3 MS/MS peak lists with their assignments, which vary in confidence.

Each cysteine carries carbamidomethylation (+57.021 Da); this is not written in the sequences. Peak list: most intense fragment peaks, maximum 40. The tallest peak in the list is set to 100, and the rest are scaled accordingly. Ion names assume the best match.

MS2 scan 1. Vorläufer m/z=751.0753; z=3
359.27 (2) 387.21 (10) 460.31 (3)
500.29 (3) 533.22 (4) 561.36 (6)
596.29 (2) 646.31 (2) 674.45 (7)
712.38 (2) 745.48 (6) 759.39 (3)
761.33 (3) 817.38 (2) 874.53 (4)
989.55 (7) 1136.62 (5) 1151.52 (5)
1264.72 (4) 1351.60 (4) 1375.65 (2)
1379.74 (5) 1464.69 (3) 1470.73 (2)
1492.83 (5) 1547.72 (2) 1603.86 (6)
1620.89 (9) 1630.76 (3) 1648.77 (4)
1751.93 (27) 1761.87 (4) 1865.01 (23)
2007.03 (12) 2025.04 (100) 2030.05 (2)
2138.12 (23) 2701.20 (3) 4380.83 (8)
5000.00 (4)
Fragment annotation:
359.27: y3+
387.21: b3+
460.31: y4+
500.29: b4+
533.22: int(CLMQ)
561.36: y5+
674.45: y6+
745.48: y7+
759.39: b6+
874.53: y8+
989.55: y9+
1136.62: y10+
1264.72: y11+
1379.74: y12+
1492.83: y13+
1603.86: y14-NH3+
1620.89: y14+
1751.93: y15+
1865.01: y16+
2007.03: y17-H2O+
2025.04: y17+
2138.12: y18+
Proposed sequence: IICLMQLDKFDEALTTIVK [0.50]; IICLMQLDKFDEALTTVIK [0.50]
The fragments do not clearly separate these candidates.

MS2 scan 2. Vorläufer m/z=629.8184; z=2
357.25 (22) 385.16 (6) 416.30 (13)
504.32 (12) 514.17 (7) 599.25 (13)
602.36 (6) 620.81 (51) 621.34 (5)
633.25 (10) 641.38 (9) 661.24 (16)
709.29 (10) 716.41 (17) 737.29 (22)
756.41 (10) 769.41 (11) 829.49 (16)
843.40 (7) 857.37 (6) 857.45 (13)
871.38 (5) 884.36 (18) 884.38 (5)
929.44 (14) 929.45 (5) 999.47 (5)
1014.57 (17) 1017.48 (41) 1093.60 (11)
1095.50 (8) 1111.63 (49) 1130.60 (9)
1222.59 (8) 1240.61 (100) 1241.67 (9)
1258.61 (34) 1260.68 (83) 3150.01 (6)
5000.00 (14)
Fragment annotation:
357.25: y3+
385.16: b3-NH3+
504.32: y4+
514.17: int(CTDH)
620.81: precursor-H2O++
641.38: y5+
756.41: y6+
857.45: y7+
884.38: b7-H2O+
999.47: y8-H2O+
1017.48: y8+
1095.50: b9-NH3+
Proposed sequence: QICTDHFPLK [0.50]; QICTDHFPIK [0.50]
Mass alone cannot separate the I and L versions.

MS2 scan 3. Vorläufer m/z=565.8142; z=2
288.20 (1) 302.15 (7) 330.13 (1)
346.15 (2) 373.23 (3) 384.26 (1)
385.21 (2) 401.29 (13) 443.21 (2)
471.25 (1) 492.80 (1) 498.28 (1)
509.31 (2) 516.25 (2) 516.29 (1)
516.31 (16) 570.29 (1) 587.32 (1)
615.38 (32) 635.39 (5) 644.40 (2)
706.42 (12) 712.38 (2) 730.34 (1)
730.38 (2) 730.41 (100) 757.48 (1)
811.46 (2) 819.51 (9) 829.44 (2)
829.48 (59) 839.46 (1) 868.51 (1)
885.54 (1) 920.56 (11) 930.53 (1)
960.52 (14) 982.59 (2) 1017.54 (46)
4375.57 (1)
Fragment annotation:
288.20: y2+
302.15: b3+
330.13: int(DVD)
384.26: y3-NH3+
401.29: y3+
443.21: int(DVDL)
516.25: b5+
516.31: y4+
615.38: y5+
730.34: b7+
730.41: y6+
811.46: y7-H2O+
829.48: y7+
960.52: y8+
1017.54: y9+
Proposed sequence: LGMVDVDLLR [0.65]; IGMVDVDLLR [0.35]
Mass alone cannot separate the I and L versions.

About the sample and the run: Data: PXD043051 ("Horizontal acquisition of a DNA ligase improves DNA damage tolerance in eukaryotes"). The sample originates from Adineta vaga. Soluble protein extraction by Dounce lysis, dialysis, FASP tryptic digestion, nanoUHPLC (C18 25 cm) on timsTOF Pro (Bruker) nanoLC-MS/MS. The sample: material: whole animal soluble protein extract. Proteins were proteolysed with trypsin. Mass spectrometer used: timsTOF Pro.